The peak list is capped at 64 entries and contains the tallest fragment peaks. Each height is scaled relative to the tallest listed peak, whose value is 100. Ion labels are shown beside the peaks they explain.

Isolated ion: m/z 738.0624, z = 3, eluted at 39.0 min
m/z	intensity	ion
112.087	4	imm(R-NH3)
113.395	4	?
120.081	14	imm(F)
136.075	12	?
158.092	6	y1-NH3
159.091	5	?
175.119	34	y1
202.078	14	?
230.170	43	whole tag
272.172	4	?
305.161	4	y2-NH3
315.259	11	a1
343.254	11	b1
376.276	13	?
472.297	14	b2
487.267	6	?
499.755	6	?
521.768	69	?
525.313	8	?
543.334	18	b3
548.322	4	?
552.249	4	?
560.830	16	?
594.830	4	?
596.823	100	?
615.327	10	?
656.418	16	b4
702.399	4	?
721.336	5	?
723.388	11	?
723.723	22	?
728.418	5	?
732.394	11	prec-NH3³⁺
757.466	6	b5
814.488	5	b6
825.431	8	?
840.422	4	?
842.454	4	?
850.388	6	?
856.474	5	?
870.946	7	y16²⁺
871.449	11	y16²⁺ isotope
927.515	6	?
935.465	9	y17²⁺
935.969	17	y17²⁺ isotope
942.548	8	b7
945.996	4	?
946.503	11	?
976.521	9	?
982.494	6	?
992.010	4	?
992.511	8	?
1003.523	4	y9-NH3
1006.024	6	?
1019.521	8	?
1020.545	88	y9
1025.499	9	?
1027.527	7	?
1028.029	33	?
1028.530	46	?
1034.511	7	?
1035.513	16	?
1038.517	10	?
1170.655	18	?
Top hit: [TMT6plex]-IEAITGQIDPTTGTIQFR, carrying a sodium ion in place of a proton (+21.982 Da) at an undetermined site, 0.90

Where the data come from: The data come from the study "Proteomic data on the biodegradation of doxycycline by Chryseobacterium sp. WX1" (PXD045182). The specimen is from Chryseobacterium sp. P567. Recorded for this sample: strain: WX1; material: cells; time: 24 h; medium: doxycycline degradation medium. The sample was digested using trypsin. Acquired on Orbitrap Exploris 480 with HCD.